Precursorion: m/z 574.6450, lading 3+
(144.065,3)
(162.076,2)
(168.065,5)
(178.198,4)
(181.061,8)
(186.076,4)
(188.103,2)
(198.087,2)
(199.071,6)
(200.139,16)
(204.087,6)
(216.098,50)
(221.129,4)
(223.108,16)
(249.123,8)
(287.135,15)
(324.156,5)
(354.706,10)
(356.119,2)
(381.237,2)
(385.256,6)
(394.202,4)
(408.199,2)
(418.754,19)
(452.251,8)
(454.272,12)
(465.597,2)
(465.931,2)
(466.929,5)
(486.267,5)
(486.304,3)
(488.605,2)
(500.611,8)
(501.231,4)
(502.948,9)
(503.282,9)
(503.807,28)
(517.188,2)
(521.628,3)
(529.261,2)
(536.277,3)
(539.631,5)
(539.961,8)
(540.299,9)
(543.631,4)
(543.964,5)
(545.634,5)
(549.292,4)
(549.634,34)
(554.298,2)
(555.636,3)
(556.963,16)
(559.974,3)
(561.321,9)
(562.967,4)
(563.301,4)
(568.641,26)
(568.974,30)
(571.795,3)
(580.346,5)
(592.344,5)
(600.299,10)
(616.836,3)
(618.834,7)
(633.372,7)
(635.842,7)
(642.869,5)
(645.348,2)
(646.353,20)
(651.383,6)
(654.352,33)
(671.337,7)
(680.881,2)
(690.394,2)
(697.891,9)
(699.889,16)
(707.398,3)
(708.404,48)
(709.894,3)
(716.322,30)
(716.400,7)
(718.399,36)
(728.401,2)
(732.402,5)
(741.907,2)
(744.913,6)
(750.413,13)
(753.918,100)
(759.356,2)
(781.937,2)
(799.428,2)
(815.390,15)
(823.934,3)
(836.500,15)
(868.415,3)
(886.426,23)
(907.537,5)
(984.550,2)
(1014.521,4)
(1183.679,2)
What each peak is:
m/z 223.108: y2 +FG
m/z 324.156: y3 +T
m/z 452.251: y4 +K
m/z 580.346: y5 +K
m/z 651.383: y6 +A
m/z 708.404: y7 +G
m/z 354.706: y7^2+
m/z 836.500: y8 +K
m/z 418.754: y8^2+
m/z 907.537: y9 +A
m/z 454.272: y9^2+
m/z 503.807: y10^2+ +V
m/z 561.321: y11^2+ +D
m/z 618.834: y12^2+ +D
m/z 654.352: y13^2+ +A
m/z 718.399: y14^2+ +K
m/z 753.918: y15^2+ +A
m/z 502.948: y15^3+
m/z 545.634: y16^3+ +Q
m/z 216.098: b2 +SQ
m/z 287.135: b3 +A
m/z 486.267: b5 +KA
m/z 716.322: b7 +DD
m/z 815.390: b8 +V
m/z 408.199: b8^2+
m/z 886.426: b9 +A
m/z 1014.521: b10 +K
m/z 536.277: b11^2+ +G
m/z 571.795: b12^2+ +A
m/z 635.842: b13^2+ +K
m/z 699.889: b14^2+ +K
m/z 750.413: b15^2+ +T
m/z 633.372: y6-H2O
m/z 690.394: y7-H2O
m/z 645.348: y13-H2O^2+
m/z 744.913: y15-H2O^2+
m/z 198.087: b2-H2O
m/z 199.071: b2-NH3
m/z 868.415: b9-H2O
m/z 741.907: b15-NH3^2+
m/z 188.103: a2
m/z 568.641: parent-H2O^3+
m/z 568.974: parent-NH3^3+
m/z 200.139: int. AK
m/z 221.129: int. TF-CO
m/z 249.123: int. TF
m/z 385.256: int. KGAK
m/z 503.282: y15^3+ iso1
Matches:
1) SQAKADDVAKGAKKTFG - very strong, 99%
Formula: C74H124N22O25
Calculated mass: 1720.9108 Da
Mass error: +1.4 ppm
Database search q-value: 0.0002
Order not shown by the fragments: F16-G17

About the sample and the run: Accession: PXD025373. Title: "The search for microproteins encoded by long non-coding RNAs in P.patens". organism=Physcomitrium patens. Experimental condition: material: gametophore; extract: endogenous peptides. The experiment did not involve protease digestion of the sample. Spectra were acquired by HCD fragmentation; the instrument was Q Exactive HF.